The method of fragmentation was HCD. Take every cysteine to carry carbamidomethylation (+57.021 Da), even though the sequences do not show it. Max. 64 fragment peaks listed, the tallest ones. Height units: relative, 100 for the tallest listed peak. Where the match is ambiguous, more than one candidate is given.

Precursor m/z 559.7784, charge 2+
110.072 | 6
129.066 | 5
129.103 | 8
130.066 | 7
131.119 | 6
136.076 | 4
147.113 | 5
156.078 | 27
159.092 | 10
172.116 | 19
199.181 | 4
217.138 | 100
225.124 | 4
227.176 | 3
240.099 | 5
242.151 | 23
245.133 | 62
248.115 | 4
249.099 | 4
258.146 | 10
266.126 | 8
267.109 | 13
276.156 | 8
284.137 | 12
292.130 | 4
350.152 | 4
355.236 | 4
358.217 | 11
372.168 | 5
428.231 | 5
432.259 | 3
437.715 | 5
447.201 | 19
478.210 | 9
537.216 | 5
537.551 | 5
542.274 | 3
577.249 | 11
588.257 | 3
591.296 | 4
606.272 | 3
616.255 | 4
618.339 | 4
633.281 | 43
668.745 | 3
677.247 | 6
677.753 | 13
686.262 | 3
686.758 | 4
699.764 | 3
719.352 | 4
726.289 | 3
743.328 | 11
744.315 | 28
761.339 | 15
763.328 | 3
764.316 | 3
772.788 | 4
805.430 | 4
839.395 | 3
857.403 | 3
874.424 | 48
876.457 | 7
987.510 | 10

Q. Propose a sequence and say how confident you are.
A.
1. MLLQWYQH [very high, 99%]

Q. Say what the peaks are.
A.
217.138,a2
245.133,b2
874.424,y6
633.281,y4
744.315,y5-NH3
156.078,y1
242.151,LQ internal
447.201,y3
761.339,y5
267.109,y2-NH3
284.137,y2
358.217,b3
159.092,W immonium
987.510,y7
478.210,QWY internal
266.126,y2-H2O
110.072,H immonium
428.231,LQW internal
437.715,y6++
136.076,Y immonium
199.181,LL-CO internal
292.130,YQ internal
355.236,LLQ internal
616.255,y4-NH3
591.296,LQWY internal
350.152,WY internal
857.403,y6-NH3
227.176,LL internal
606.272,QWYQ internal

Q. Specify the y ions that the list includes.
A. y1, y2, y3, y4, y5, y6 and y7.

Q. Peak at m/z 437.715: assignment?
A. The peak at m/z 437.715 is the ion y6++, which here means the last 6 residues (LQWYQH), charge 2+.

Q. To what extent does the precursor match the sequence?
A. Calculated m/z: 559.7762; error: +3.9 ppm.

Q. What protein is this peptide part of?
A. Ribitol-5-phosphate xylosyltransferase 1 (RXYLT1, Q9Y2B1), residues 413 to 420.